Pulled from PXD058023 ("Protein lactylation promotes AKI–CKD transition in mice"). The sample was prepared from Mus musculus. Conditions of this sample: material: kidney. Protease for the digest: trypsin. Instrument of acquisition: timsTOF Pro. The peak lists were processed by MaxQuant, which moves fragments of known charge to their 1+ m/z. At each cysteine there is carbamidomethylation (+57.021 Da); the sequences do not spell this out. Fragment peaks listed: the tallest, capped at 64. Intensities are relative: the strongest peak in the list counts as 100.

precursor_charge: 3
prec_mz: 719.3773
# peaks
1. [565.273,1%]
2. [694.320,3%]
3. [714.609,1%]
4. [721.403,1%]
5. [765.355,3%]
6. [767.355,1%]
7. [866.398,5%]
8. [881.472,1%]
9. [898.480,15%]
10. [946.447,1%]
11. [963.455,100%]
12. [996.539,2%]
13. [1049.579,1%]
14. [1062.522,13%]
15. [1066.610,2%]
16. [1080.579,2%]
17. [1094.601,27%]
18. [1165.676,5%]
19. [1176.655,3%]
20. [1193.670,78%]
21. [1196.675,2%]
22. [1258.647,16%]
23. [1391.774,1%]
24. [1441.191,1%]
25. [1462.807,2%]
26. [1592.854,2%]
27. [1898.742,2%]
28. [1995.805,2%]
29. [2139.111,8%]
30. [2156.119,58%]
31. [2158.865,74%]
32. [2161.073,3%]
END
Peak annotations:
  765.355 y6
  866.398 y7 +T
  963.455 y8 +P
  1193.670 b10
  1391.774 b12 +PT
  1176.655 b10-NH3
What it could be: {"VYTGRK(lac)VGLFPTDFLEEI": 0.40, "something unlisted": 0.60}